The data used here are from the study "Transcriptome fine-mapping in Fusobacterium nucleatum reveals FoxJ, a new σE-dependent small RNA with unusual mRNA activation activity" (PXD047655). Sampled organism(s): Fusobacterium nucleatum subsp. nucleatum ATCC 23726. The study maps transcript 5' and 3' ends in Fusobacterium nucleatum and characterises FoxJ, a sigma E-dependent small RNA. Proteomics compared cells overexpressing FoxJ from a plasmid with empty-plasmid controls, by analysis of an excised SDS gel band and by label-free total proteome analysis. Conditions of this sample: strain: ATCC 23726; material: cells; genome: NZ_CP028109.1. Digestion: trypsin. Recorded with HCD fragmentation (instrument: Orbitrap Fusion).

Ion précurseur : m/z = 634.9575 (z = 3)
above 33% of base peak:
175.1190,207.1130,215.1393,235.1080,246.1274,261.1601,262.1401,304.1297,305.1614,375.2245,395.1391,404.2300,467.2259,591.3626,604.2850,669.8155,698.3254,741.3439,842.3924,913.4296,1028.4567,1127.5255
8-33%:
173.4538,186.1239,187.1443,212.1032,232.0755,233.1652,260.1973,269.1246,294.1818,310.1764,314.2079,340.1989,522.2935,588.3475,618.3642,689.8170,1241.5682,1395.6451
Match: YAC(cam)IGPNVDATHHYER (99%)
Formula: C82H119N25O26S; Monoisotopic mass: 1901.8479 Da; Precursor error: +1.5 ppm; Bonds covered: 13 of 15; Protein: M42 glutamyl aminopeptidase (yhfE, D5RA41); Observed mass: 1901.851 Da
Interpreted peaks:
  175.1190 y1
  207.1130 a2
  212.1032 internal PN
  232.0755 internal AC(cam)
  235.1080 b2
  269.1246 internal GPN
  395.1391 b3
  467.2259 y3
  604.2850 y4
  669.8155 y11^2
  689.8170 y12-17^2
  698.3254 y12^2
  741.3439 y5
  842.3924 y6
  913.4296 y7
  1028.4567 y8
  1127.5255 y9
  1241.5682 y10
  1395.6451 y12